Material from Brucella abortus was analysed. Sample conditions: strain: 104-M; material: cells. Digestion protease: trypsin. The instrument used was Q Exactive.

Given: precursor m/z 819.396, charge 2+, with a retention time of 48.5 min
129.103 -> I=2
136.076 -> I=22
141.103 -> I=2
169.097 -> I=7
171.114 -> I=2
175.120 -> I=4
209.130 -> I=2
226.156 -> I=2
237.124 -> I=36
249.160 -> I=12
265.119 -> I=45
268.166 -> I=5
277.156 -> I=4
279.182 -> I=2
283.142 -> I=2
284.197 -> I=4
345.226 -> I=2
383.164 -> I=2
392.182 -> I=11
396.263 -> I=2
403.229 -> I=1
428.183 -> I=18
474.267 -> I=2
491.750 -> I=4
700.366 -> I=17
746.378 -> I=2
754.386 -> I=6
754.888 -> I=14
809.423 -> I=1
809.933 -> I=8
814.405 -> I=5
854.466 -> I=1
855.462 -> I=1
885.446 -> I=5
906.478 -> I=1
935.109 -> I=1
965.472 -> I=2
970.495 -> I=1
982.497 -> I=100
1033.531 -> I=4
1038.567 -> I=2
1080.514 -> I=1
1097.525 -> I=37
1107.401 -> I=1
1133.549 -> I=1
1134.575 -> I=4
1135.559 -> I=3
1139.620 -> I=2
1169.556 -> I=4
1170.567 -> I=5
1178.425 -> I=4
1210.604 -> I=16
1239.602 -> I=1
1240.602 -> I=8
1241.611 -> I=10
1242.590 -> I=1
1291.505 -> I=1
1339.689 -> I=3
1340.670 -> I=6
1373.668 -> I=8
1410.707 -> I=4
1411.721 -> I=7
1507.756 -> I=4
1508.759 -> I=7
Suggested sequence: TYYIDPANPEEAVR [0.99]
Backbone bonds with an ion: 10 of 13
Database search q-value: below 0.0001
Protein: Delta-aminolevulinic acid dehydratase (hemB, Q57DZ2)
Location: 240-253
Taxon: Brucella abortus
Measured neutral mass: 1636.777 Da
Residues whose order the peaks leave open: T1-Y2, P9-E10, A12-V13
Peak annotations:
m/z 136.08: immonium Y
m/z 141.10: internal PA-CO
m/z 169.10: internal PA
m/z 171.11: internal AV
m/z 175.12: y1
m/z 237.12: a2
m/z 249.16: internal YI-CO
m/z 265.12: b2
m/z 277.16: internal YI
m/z 283.14: internal PAN
m/z 345.23: y3
m/z 392.18: internal YID
m/z 428.18: b3
m/z 474.27: y4
m/z 491.75: y9(2+)
m/z 700.37: y6
m/z 814.41: y7
m/z 885.45: y8
m/z 965.47: y9-NH3
m/z 982.50: y9
m/z 1097.53: y10
m/z 1210.60: y11
m/z 1373.67: y12